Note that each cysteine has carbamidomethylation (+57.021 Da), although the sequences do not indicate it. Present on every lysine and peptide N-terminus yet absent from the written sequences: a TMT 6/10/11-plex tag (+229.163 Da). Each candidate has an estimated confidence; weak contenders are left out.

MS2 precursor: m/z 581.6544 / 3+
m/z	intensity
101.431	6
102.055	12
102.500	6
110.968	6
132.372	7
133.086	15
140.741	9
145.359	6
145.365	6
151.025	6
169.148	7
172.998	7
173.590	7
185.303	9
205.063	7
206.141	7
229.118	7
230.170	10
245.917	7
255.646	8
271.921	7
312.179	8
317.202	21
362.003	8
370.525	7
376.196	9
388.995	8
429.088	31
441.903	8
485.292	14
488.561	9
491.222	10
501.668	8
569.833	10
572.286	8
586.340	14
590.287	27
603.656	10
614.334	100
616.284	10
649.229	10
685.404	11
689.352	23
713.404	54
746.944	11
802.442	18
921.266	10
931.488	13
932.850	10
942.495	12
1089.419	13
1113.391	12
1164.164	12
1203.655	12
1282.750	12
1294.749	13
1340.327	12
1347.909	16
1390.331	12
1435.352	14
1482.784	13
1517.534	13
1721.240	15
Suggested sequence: SPAEVVELVVDNSR (secure, 99%)
Modifications: only the fixed ones
Chemical formula: C72[13C]4H128N19[15N]O26
Calculated mass: 1741.9413 Da
Precursor mass error: +0.0 ppm
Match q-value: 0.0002
Stretches of unproven order: P2-A3, N12-R14
Ions assigned: 102.055 = imm E; 230.170 = intact tag; 317.202 = b1; 376.196 = y3; 485.292 = b3; 491.222 = y4; 586.340 = a4; 590.287 = y5; 614.334 = b4; 685.404 = a5; 689.352 = y6; 713.404 = b5; 802.442 = y7; 931.488 = y8

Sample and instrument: The analysed material came from Cyprinodon variegatus. Protease for the digest: trypsin. Spectra were acquired on LTQ Orbitrap Elite.